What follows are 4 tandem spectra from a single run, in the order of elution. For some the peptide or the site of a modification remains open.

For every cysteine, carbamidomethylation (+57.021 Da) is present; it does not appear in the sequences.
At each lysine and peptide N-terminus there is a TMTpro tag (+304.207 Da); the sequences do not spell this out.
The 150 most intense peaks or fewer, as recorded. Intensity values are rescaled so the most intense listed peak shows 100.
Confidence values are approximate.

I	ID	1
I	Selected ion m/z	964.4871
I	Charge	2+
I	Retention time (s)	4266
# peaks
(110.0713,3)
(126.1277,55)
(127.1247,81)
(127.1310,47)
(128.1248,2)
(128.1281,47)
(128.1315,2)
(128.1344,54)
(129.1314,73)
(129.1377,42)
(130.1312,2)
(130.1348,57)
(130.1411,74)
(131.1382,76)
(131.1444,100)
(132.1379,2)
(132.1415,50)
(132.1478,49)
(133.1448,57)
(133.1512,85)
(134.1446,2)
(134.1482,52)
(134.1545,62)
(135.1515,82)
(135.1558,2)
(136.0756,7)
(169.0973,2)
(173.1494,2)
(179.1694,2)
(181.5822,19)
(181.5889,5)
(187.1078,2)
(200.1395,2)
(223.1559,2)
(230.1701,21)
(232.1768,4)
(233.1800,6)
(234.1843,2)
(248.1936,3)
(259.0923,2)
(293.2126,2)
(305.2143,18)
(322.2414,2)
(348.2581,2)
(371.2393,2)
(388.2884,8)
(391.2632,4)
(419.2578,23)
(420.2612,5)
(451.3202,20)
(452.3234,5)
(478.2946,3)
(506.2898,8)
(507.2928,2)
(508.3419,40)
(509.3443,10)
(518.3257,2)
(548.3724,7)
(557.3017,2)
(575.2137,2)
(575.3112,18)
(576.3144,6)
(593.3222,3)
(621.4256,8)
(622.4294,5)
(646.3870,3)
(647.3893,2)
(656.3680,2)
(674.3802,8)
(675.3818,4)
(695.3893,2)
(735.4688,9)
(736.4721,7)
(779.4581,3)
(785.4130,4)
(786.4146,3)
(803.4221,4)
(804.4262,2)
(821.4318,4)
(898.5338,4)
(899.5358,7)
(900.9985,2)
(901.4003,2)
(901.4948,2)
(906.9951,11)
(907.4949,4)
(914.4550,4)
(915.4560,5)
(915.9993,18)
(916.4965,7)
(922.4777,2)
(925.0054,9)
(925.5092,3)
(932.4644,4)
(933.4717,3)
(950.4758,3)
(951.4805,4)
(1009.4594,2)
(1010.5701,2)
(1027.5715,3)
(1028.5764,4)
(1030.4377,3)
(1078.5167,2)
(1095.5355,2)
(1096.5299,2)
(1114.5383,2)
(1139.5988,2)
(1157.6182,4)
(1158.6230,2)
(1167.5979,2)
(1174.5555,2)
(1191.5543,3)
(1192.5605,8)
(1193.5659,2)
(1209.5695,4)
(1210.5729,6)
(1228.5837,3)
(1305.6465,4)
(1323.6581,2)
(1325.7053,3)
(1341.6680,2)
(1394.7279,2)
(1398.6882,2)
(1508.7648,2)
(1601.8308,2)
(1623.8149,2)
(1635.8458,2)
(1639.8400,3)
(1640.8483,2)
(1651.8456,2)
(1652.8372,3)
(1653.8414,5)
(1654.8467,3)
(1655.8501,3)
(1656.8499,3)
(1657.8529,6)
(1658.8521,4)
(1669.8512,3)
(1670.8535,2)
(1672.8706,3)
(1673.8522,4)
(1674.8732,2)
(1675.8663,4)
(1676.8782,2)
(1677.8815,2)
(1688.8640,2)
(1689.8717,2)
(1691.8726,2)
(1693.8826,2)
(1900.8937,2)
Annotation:
  451.3202 y1
  508.3419 y2
  621.4256 y3
  735.4688 y4
  898.5338 y5
  1027.5715 y6
  419.2578 b1
  506.2898 b2
  901.4003 b5
  1030.4377 b6
  1139.5988 y7-NH3
  575.3112 b3-H3PO4
  674.3802 b4-H3PO4
  803.4221 b5-H3PO4
  932.4644 b6-H3PO4
  1095.5355 b7-H3PO4
  1209.5695 b8-H3PO4
  391.2632 a1
  478.2946 a2
  136.0756 imm. Y
  305.2143 whole tag
  126.1277 reporter
  127.1247 reporter
  127.1310 reporter
  128.1248 reporter
  128.1281 reporter
  128.1315 reporter
  128.1344 reporter
  129.1314 reporter
  129.1377 reporter
  130.1312 reporter
  130.1348 reporter
  130.1411 reporter
  131.1382 reporter
  131.1444 reporter
  132.1379 reporter
  132.1415 reporter
  132.1478 reporter
  133.1448 reporter
  133.1512 reporter
  134.1446 reporter
  134.1482 reporter
  134.1545 reporter
  135.1515 reporter
  135.1558 reporter
  420.2612 b1 isotope
  452.3234 y1 isotope
  507.2928 b2 isotope
  509.3443 y2 isotope
  576.3144 b3-H3PO4 isotope
  622.4294 y3 isotope
  675.3818 b4-H3PO4 isotope
  736.4721 y4 isotope
  804.4262 b5-H3PO4 isotope
  933.4717 b6-H3PO4 isotope
  1096.5299 b7-H3PO4 isotope
Likeliest peptide: NSS(ph)VEEYNIGK
Match probability: 99%
Organism: Plasmodium falciparum

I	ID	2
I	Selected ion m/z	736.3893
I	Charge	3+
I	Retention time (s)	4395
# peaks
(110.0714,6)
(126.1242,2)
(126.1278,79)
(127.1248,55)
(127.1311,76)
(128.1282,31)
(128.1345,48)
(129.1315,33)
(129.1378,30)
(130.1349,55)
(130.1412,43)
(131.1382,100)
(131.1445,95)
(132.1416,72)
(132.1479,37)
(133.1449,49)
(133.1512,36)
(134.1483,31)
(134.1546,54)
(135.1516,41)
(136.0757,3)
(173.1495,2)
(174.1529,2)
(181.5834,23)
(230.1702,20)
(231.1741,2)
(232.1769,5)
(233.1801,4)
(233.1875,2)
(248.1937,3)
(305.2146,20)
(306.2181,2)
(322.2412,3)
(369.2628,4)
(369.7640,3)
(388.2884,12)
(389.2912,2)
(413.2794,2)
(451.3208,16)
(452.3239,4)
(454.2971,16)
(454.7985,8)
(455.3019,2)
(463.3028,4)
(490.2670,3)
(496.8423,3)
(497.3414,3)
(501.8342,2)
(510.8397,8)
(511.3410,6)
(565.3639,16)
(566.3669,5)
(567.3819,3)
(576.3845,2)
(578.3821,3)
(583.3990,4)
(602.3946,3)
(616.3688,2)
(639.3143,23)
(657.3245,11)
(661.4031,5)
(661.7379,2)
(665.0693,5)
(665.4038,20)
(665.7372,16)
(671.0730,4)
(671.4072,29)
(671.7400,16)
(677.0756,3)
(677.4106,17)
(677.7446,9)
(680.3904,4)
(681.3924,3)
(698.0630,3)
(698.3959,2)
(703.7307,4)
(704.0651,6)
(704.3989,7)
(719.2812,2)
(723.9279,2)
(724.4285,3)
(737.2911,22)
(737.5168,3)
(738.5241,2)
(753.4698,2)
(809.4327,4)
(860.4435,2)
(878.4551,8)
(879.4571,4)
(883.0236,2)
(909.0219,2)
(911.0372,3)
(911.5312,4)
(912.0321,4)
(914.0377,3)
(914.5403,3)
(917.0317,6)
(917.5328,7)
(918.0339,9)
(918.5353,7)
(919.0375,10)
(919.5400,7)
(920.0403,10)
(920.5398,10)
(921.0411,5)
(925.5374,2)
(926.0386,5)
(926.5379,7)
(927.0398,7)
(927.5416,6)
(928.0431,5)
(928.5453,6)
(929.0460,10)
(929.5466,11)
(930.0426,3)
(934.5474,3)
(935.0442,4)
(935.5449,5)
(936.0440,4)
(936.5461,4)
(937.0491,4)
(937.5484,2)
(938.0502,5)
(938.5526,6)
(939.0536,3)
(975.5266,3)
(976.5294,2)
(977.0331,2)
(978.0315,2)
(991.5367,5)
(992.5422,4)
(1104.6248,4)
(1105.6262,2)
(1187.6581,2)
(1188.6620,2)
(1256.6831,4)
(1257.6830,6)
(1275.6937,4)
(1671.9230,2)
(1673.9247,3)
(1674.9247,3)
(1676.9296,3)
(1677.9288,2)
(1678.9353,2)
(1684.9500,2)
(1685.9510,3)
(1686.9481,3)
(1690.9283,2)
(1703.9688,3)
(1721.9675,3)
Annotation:
  451.3208 y1
  565.3639 y2
  680.3904 y3
  809.4327 y4
  369.2628 b1 2+
  616.3688 b5 2+
  878.4551 y5-H3PO4
  991.5367 y6-H3PO4
  1104.6248 y7-H3PO4
  454.2971 b3-H3PO4 2+
  510.8397 b4-H3PO4 2+
  567.3819 b5-H3PO4 2+
  703.7307 precursor-H3PO4 3+
  305.2146 whole tag
  126.1242 reporter
  126.1278 reporter
  127.1248 reporter
  127.1311 reporter
  128.1282 reporter
  128.1345 reporter
  129.1315 reporter
  129.1378 reporter
  130.1349 reporter
  130.1412 reporter
  131.1382 reporter
  131.1445 reporter
  132.1416 reporter
  132.1479 reporter
  133.1449 reporter
  133.1512 reporter
  134.1483 reporter
  134.1546 reporter
  135.1516 reporter
  306.2181 whole tag isotope
  369.7640 b1 2+ isotope
  452.3239 y1 isotope
  454.7985 b3-H3PO4 2+ isotope
  455.3019 b3-H3PO4 2+ 2nd isotope
  511.3410 b4-H3PO4 2+ isotope
  566.3669 y2 isotope
  681.3924 y3 isotope
  704.0651 precursor-H3PO4 3+ isotope
  704.3989 precursor-H3PO4 3+ 2nd isotope
  879.4571 y5-H3PO4 isotope
  992.5422 y6-H3PO4 isotope
  1105.6262 y7-H3PO4 isotope
Likeliest peptide: KST(ph)LLS(ph)EDNK
Match probability: 85%
Competing matches: KS(ph)TLLS(ph)EDNK 15%
Positional isomers that this scan does not fully resolve.
Organism: Plasmodium falciparum

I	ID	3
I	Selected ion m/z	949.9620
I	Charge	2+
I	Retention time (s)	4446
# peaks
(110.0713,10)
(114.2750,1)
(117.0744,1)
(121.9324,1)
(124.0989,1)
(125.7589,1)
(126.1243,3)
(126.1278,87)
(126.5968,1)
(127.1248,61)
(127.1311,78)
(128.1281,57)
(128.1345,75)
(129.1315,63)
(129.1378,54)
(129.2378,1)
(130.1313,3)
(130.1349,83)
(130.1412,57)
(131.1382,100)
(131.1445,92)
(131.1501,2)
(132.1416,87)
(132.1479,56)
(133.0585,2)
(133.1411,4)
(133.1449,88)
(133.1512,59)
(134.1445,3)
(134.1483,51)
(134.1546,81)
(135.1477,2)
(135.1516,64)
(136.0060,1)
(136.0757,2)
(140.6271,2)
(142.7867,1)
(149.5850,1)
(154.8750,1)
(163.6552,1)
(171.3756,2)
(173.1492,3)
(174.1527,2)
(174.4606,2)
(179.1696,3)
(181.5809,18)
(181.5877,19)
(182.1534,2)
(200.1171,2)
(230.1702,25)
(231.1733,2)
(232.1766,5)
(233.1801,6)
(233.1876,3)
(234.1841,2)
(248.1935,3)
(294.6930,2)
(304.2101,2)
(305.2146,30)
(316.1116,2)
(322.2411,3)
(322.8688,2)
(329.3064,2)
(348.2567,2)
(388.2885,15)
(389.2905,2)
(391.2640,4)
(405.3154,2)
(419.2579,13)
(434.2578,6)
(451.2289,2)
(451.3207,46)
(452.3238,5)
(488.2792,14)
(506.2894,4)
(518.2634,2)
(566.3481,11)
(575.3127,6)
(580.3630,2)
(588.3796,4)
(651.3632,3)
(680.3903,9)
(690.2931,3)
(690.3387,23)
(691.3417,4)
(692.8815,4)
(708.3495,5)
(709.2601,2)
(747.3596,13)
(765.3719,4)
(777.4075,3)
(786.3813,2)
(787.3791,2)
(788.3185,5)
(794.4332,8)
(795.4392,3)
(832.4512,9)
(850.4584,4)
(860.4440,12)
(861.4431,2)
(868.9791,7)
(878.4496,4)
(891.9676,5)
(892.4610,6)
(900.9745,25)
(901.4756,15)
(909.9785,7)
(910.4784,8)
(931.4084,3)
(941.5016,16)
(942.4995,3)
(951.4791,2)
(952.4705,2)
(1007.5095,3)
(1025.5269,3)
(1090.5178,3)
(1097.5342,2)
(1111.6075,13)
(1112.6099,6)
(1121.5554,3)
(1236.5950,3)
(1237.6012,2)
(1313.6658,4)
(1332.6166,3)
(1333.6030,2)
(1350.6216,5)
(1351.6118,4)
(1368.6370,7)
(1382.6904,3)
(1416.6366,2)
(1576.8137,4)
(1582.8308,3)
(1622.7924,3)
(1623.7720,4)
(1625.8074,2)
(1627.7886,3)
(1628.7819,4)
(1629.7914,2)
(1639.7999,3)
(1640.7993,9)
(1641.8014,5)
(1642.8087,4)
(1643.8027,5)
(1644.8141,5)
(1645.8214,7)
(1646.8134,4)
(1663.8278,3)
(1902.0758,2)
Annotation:
  451.3207 y1
  566.3481 y2
  680.3903 y3
  794.4332 y4
  941.5016 y5
  1111.6075 y7
  1313.6658 y9
  419.2579 b1
  788.3185 b4
  777.4075 y4-NH3
  1382.6904 y10-H3PO4
  488.2792 b2-H3PO4
  575.3127 b3-H3PO4
  690.3387 b4-H3PO4
  747.3596 b5-H3PO4
  860.4440 b6-H3PO4
  1007.5095 b7-H3PO4
  1121.5554 b8-H3PO4
  1350.6216 b10-H3PO4
  391.2640 a1
  900.9745 precursor-H3PO4 2+
  305.2146 whole tag
  126.1243 reporter
  126.1278 reporter
  127.1248 reporter
  127.1311 reporter
  128.1281 reporter
  128.1345 reporter
  129.1315 reporter
  129.1378 reporter
  130.1313 reporter
  130.1349 reporter
  130.1412 reporter
  131.1382 reporter
  131.1445 reporter
  131.1501 reporter
  132.1416 reporter
  132.1479 reporter
  133.1411 reporter
  133.1449 reporter
  133.1512 reporter
  134.1445 reporter
  134.1483 reporter
  134.1546 reporter
  135.1477 reporter
  135.1516 reporter
  452.3238 y1 isotope
  691.3417 b4-H3PO4 isotope
  795.4392 y4 isotope
  861.4431 b6-H3PO4 isotope
  901.4756 precursor-H3PO4 2+ isotope
  942.4995 y5 isotope
  1112.6099 y7 isotope
Likeliest peptide: NS(ph)SDGIFNNDK
Match probability: 50%
Competing matches: NSS(ph)DGIFNNDK 50%
Positional isomers that this scan does not fully resolve.
Organism: Plasmodium falciparum

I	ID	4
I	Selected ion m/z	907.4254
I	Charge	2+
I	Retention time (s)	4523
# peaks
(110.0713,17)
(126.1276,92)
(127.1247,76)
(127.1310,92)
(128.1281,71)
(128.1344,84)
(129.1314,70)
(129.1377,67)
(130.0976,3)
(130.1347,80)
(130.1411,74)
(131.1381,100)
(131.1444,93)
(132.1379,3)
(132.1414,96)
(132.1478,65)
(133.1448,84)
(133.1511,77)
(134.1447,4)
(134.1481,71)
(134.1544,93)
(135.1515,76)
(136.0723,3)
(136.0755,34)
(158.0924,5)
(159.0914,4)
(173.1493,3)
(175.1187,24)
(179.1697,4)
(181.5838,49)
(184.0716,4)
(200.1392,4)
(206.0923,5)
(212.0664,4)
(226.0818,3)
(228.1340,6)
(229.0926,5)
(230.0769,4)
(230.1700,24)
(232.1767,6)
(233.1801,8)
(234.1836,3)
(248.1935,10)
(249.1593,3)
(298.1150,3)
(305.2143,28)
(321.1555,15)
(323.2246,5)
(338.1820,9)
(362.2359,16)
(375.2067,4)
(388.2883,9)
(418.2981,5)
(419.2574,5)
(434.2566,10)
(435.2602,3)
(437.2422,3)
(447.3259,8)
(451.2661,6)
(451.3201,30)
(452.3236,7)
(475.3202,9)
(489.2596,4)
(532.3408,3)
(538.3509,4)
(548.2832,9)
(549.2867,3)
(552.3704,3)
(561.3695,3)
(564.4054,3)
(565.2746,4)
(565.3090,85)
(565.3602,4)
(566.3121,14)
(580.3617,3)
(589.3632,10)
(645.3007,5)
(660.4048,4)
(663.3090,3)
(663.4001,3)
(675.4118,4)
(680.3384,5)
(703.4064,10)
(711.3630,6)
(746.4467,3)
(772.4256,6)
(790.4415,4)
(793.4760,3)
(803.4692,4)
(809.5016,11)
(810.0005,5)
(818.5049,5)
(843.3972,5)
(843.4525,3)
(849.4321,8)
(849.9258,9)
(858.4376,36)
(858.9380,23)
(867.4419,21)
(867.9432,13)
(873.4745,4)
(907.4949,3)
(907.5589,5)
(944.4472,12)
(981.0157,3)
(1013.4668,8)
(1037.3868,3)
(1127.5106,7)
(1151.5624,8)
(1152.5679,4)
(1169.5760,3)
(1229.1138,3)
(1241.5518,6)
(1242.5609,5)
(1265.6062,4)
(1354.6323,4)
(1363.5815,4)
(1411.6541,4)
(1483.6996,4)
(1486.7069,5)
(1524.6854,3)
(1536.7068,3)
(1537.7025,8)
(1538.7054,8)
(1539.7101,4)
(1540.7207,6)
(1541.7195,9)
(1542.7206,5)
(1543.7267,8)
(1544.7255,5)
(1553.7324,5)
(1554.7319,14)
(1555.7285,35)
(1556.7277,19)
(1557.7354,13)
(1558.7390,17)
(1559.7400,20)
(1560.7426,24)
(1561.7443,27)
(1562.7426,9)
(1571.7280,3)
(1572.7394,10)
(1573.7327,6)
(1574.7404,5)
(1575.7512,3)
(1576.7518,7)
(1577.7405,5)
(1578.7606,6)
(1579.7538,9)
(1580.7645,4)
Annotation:
  175.1187 y1
  338.1820 y2
  451.2661 y3
  565.3090 y4
  680.3384 y5
  843.3972 y6
  944.4472 y7
  362.2359 b1
  475.3202 b2
  589.3632 b3
  703.4064 b4
  1363.5815 b9
  158.0924 y1-NH3
  321.1555 y2-NH3
  548.2832 y4-NH3
  663.3090 y5-NH3
  1013.4668 y8-H3PO4
  1127.5106 y9-H3PO4
  1241.5518 y10-H3PO4
  1354.6323 y11-H3PO4
  772.4256 b5-H3PO4
  873.4745 b6-H3PO4
  1151.5624 b8-H3PO4
  1265.6062 b9-H3PO4
  447.3259 a2
  561.3695 a3
  675.4118 a4
  858.4376 precursor-H3PO4 2+
  136.0755 imm. Y
  305.2143 whole tag
  126.1276 reporter
  127.1247 reporter
  127.1310 reporter
  128.1281 reporter
  128.1344 reporter
  129.1314 reporter
  129.1377 reporter
  130.1347 reporter
  130.1411 reporter
  131.1381 reporter
  131.1444 reporter
  132.1379 reporter
  132.1414 reporter
  132.1478 reporter
  133.1448 reporter
  133.1511 reporter
  134.1447 reporter
  134.1481 reporter
  134.1544 reporter
  135.1515 reporter
  549.2867 y4-NH3 isotope
  566.3121 y4 isotope
  858.9380 precursor-H3PO4 2+ isotope
  1152.5679 b8-H3PO4 isotope
  1242.5609 y10-H3PO4 isotope
Likeliest peptide: GINNS(ph)TYDNIYR
Match probability: 90%
Competing matches: GINNST(ph)YDNIYR 5%
Positional isomers that this scan does not fully resolve.
Organism: Plasmodium falciparum

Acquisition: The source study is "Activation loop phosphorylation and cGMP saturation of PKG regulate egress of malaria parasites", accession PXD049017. This one is from Plasmodium falciparum 3D7. Recorded for this sample: strain: 3D7; material: schizonts; treatment: compound 2 for 2 h then washout for 15 min; extract: phosphopeptides (SMOAC TiO2 and Fe-NTA), high pH reversed-phase fraction; tmt mix: PKG-GFP control, pkg T695A and pkg T695E lines (rapamycin treated), 3 biological x 2 technical replicates; fraction: 4. Protein digestion was performed with trypsin. Acquisition: HCD on Orbitrap Eclipse.